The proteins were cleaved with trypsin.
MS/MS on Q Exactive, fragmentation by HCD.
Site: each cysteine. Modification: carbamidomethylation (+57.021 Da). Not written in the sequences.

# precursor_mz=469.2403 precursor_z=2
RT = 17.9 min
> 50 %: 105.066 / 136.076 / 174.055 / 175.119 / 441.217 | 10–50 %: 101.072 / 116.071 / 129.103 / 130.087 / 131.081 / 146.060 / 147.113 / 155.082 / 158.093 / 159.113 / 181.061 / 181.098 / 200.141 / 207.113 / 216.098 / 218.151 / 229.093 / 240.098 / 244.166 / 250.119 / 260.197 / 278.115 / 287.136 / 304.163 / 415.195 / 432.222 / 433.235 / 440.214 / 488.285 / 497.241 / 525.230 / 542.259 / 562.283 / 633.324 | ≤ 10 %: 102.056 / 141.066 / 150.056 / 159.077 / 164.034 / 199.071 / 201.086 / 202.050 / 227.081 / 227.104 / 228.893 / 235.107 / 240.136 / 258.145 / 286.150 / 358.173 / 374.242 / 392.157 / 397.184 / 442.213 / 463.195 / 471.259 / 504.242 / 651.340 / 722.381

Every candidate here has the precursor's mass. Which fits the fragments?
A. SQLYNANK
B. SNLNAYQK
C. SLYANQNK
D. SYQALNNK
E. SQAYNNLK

E (SQAYNNLK). b and y ions that find a matching peak: 3 for A, 1 for B, 1 for C, 2 for D and 8 for E.

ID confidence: very high
Identified fragments: 101.072: immonium Q; 129.103: y1-H2O+; 130.087: y1-NH3+; 136.076: immonium Y; 147.113: y1+; 199.071: b2-NH3+; 216.098: b2+; 260.197: y2+; 287.136: b3+; 374.242: y3+; 471.259: y4-NH3+; 488.285: y4+; 651.340: y5+; 722.381: y6+